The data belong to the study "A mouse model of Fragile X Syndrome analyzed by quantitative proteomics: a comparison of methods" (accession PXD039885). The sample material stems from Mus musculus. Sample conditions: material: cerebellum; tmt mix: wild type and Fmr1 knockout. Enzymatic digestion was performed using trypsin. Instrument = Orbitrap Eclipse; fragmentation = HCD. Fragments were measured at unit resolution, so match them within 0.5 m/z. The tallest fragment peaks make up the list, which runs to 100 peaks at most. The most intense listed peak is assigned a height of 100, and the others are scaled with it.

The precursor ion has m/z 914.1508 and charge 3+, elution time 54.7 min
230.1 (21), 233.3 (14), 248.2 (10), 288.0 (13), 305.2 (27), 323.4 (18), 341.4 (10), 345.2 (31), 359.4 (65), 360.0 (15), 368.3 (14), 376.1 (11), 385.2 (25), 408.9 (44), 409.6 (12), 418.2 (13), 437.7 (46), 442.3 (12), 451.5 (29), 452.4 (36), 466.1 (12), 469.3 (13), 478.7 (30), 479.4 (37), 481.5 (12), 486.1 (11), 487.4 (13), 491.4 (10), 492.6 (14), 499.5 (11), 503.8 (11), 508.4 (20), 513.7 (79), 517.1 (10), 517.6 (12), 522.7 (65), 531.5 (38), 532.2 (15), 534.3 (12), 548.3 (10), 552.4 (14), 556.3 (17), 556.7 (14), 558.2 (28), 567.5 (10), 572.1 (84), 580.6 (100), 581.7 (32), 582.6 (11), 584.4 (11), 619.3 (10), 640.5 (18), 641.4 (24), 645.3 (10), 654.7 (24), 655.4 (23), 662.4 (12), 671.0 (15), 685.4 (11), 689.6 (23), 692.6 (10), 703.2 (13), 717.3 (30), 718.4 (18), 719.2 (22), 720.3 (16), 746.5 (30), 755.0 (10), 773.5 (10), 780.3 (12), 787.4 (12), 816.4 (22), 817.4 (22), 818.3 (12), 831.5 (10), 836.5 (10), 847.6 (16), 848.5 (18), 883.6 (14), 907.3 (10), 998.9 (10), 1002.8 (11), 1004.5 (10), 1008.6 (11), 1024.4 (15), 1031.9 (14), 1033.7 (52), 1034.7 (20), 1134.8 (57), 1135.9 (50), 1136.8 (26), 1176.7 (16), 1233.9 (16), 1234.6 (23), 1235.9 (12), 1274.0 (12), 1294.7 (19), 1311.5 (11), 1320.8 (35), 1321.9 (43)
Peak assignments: y3 +PIR (385.2); y4 +N (499.5); y5 +G (556.3); y7 +QY (847.6); y9 +GE (1033.7); y10 +T (1134.8); y11 +V (1233.9); y12 +S (1320.8); b1 +[+304.2071]-F (452.4); b2 +Q (580.6); b3^2 +H (359.4); b4^2 +V (408.9); b5^2 +G (437.7); b7^2 +TS (531.5); b9^2 +VF (654.7); a3 (689.6); b2 isotope (581.7); y9 isotope (1034.7); y10 isotope (1135.9)
Ranking: {"[+304.2071]-FQHVGTSVFLSVTGEQYGNPIR": "99%"}
PTMs: a TMTpro tag on the N-terminus
Monoisotopic mass: 2739.4305 Da
Error: +0.0 ppm
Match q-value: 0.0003
Source protein: Stromal cell-derived factor 2-like protein 1 (Sdf2l1, Q9ESP1)
Organism: Mus musculus
Precursor neutral mass: 2739.431 Da